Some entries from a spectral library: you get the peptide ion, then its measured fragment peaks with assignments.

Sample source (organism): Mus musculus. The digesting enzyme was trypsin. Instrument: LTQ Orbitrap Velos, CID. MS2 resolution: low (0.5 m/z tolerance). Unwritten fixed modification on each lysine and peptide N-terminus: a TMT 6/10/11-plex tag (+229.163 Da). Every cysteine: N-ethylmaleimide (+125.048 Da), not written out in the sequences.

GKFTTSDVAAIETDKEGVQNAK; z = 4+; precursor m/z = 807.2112
[376.21, 9] <y1>
[447.36, 9] <y2>
[561.38, 13] <y3>
[562.48, 6] <y3 13C>
[597.64, 6] <y12(3+)>
[598.33, 90] <b7(2+)>
[599.01, 48]
[635.40, 7]
[648.04, 52] <b8(2+)>
[648.96, 6]
[657.89, 5]
[666.38, 59] <y8(2+)>
[667.01, 48]
[672.41, 5] <y4-17>
[683.32, 36] <b9(2+)>
[683.94, 41]
[689.35, 17] <y4>
[718.83, 51] <b10(2+)>
[719.49, 47]
[720.45, 5]
[724.08, 9] <y9(2+)>
[751.71, 20] <b15(3+)>
[774.64, 45] <y10(2+)>
[775.61, 34]
[791.94, 7]
[794.59, 18] <b16(3+)>
[796.45, 16]
[798.40, 8]
[813.78, 9] <b17(3+)>
[830.11, 15] <y11-18(2+)>
[837.36, 6]
[839.12, 35] <y11(2+)>
[840.17, 39] <b12(2+)>
[841.05, 5]
[845.48, 19] <y6>
[846.59, 31] <b18(3+)>
[889.44, 14] <b19(3+)>
[890.48, 7]
[895.70, 46] <y12(2+)>
[923.08, 5]
[927.41, 10] <b20(3+)>
[931.13, 43] <y13(2+)>
[932.01, 8]
[939.19, 6] <b14-18(2+)>
[948.16, 37] <b14(2+)>
[948.98, 9]
[951.34, 6]
[957.76, 5]
[966.70, 49] <y14(2+)>
[967.57, 13]
[974.45, 8] <y7>
[999.66, 15]
[1000.58, 5]
[1016.22, 59] <y15(2+)>
[1017.24, 18]
[1017.93, 13]
[1018.81, 12]
[1023.83, 100]
[1024.79, 92]
[1073.55, 8] <y16(2+)>
[1117.57, 9] <y17(2+) or b15-18(2+)>
[1167.83, 7]
[1269.39, 9] <b18(2+)>
[1459.06, 5]
Reliability: 99%

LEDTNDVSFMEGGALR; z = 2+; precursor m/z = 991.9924
[343.40, 10]
[444.34, 5] <a2>
[472.25, 16] <b2>
[473.30, 19] <y5>
[587.34, 74] <b3>
[588.29, 9] <b3 13C>
[688.41, 5] <b4>
[733.40, 11] <y7>
[798.52, 5]
[802.29, 10] <b5>
[820.35, 4]
[873.25, 4]
[880.47, 10] <y8>
[916.72, 5]
[917.46, 100] <b6>
[918.45, 14] <b6 13C>
[919.43, 8]
[920.46, 5]
[936.83, 9]
[937.71, 4]
[949.49, 8]
[961.08, 9]
[967.39, 26] <y9>
[968.66, 7]
[969.76, 14]
[970.66, 15]
[983.07, 42] <precursor-18(2+)>
[983.99, 13]
[1016.41, 18] <b7>
[1017.36, 5] <b7 13C>
[1048.48, 4] <y10-18>
[1066.46, 97] <y10>
[1067.44, 24] <y10 13C>
[1068.47, 17]
[1085.36, 13] <b8-18>
[1103.39, 15] <b8>
[1104.66, 5]
[1163.68, 8]
[1181.55, 12] <y11>
[1232.51, 6] <b9-18>
[1233.39, 5] <b9-18 13C>
[1250.49, 13] <b9>
[1295.63, 10] <y12>
[1379.67, 4] <y13-17>
[1381.62, 12] <b10>
[1396.55, 83] <y13>
[1397.56, 28] <y13 13C>
[1398.53, 16]
[1493.50, 7]
[1494.60, 4]
[1510.61, 28] <b11>
[1511.55, 24]
[1512.64, 11]
[1513.60, 5]
[1624.67, 5] <b13>
[1640.63, 23] <y15>
[1641.75, 4] <y15 13C>
[1695.60, 6] <b14>
[1808.74, 9] <b15>
[1810.77, 6]
[1825.82, 12]
[1826.72, 16]
[1827.74, 12]
[1828.83, 15]
Reliability: 99%